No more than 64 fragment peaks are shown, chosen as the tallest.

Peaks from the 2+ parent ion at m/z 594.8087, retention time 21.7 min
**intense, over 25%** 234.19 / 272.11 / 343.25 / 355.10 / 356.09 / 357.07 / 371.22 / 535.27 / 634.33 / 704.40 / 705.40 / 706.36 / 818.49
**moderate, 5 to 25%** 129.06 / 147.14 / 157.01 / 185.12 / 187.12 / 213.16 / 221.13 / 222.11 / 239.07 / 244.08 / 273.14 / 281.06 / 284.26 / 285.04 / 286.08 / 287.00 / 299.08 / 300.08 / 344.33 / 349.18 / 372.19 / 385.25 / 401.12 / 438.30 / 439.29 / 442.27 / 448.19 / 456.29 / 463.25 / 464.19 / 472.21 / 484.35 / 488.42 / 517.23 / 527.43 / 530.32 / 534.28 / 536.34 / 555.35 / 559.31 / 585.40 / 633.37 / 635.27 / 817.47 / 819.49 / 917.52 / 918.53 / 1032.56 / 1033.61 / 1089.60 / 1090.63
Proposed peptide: VGDVIAVADN(deam)SK
Assignment confidence: very strong
Could also be: -
Chemical formula: C50H85N13O20
Theoretical neutral mass: 1187.6034 Da
Intensity explained: 57%
Cleavages seen: 11 of 11
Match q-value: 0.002
Organism: Ruminiclostridium cellulolyticum
Precursor neutral mass: 1187.603 Da
Stretches of unproven order: none
Peak annotations: 147.14 y1, 234.19 y2, 349.18 y3, 464.19 y4, 535.27 y5, 634.33 y6, 705.40 y7, 818.49 y8, 917.52 y9, 1032.56 y10, 1089.60 y11, 157.01 b2, 272.11 b3, 371.22 b4, 484.35 b5, 555.35 b6, 517.23 y5-H2O, 244.08 a3, 343.25 a4, 456.29 a5, 129.06 a2 or y1-H2O, 372.19 b4 M+1, 536.34 y5 M+1, 635.27 y6 M+1, 706.36 y7 M+1, 819.49 y8 M+1, 918.53 y9 M+1, 1033.61 y10 M+1, 1090.63 y11 M+1

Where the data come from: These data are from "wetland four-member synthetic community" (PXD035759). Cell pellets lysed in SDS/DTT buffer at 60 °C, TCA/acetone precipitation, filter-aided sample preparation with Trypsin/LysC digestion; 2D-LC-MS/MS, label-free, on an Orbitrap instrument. The sample was digested using trypsin. Note that the data were acquired on LTQ Orbitrap Elite with HCD fragmentation. Expect fragment mass errors of up to 0.5 m/z.